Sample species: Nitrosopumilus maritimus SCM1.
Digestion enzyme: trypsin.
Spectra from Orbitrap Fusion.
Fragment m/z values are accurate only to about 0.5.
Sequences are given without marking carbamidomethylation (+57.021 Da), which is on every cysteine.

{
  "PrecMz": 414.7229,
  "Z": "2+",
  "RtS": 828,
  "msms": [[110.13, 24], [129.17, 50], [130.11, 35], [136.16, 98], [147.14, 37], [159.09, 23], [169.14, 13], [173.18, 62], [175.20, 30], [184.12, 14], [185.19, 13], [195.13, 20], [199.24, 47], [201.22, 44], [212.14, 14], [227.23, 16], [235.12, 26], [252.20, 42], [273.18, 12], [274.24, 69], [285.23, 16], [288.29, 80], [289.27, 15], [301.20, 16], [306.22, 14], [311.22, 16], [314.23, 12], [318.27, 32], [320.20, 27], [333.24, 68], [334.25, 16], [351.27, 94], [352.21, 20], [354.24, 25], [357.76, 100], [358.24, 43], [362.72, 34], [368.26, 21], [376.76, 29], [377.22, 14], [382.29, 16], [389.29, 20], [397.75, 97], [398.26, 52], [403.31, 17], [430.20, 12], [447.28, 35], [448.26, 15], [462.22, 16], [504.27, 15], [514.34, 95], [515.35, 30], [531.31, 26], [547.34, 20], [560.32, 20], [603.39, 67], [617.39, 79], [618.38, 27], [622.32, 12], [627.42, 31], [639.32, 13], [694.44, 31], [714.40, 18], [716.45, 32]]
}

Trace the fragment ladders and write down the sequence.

The uncharged mass of the precursor at m/z 414.7229 (2+) is 827.431 Da.

Here is the y series, read from the C-terminus and starting from water plus a proton (19.018):
y1 147.14: +128.12 = K/Q
y2 333.24: +186.10 = W
y3 447.28: +114.04 = N
y4 560.32: +113.04 = L/I
y5 617.39: +57.07 = G
y6 714.40: +97.01 = P
Mass difference, last y ion to MH+: 114.04 = N

b fragments, read from the N-terminus, starting with one proton (1.007):
b2 212.14: +211.13 = a gap that could be N + P
b4 382.29: +170.15 = a gap that could be A + V, or G + L/I
MH+ less water exceeds the last b ion by 428.14, corresponding to a gap, not read here

The assignment is NPGINWK, and calculation gives its mass as 827.429 Da. Caveat: nothing in these steps tells L from I or K from Q.

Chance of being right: 99%
What each peak is: y1-H2O = 129.17, y1 = 147.14, immonium W = 159.09, a2 = 184.12, b2-NH3 = 195.13, b2 = 212.14, y2 = 333.24, y6 2+ = 357.76, b4 = 382.29, y3 = 447.28, y4 = 560.32, y5 = 617.39, y5 M+1 = 618.38, y6 = 714.40